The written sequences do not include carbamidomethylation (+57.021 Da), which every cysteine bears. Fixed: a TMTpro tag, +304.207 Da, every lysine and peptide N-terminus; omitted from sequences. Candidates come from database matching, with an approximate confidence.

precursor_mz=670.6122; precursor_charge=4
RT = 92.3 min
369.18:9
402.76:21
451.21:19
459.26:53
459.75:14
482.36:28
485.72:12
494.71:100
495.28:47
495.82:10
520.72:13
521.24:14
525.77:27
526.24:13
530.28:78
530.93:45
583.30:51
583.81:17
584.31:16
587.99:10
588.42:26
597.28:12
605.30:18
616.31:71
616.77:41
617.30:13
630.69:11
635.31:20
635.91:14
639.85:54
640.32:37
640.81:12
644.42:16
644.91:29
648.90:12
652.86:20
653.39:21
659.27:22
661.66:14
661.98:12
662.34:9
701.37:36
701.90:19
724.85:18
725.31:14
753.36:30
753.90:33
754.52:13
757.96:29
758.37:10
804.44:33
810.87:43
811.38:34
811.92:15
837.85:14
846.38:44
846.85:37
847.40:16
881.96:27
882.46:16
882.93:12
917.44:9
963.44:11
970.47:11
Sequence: AVAEELAADGLGLDSPELAAIGHR, 99%
Mods: only the fixed ones
Molecular formula: C110[13C]7H192N30[15N]2O39
Calculated monoisotopic mass: 2678.4200 Da
Precursor mass error: -0.1 ppm
Share of listed intensity explained: 27%
Cleavages seen: 11 of 23
Protein's organism: Streptomyces formicae
Marked peaks:
  369.18 y3
  482.36 y4
  583.30 y11²⁺
  639.85 y12²⁺
  701.37 b12²⁺
  724.85 y14²⁺
  753.90 y15²⁺
  757.96 b13²⁺
  804.44 b5
  810.87 y16²⁺
  846.38 y17²⁺
  881.96 y18²⁺
  917.44 b6
  963.44 y9

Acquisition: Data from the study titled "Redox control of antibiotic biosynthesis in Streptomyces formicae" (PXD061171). Sample species: Streptomyces formicae. Sample details: material: whole-cell biomass; medium: SFM agar; time: 5 days growth. Digestion of the proteins employed trypsin. Instrument used: Orbitrap Eclipse. Fragmentation used: CID. Fragments were measured at unit resolution, so match them within 0.5 m/z.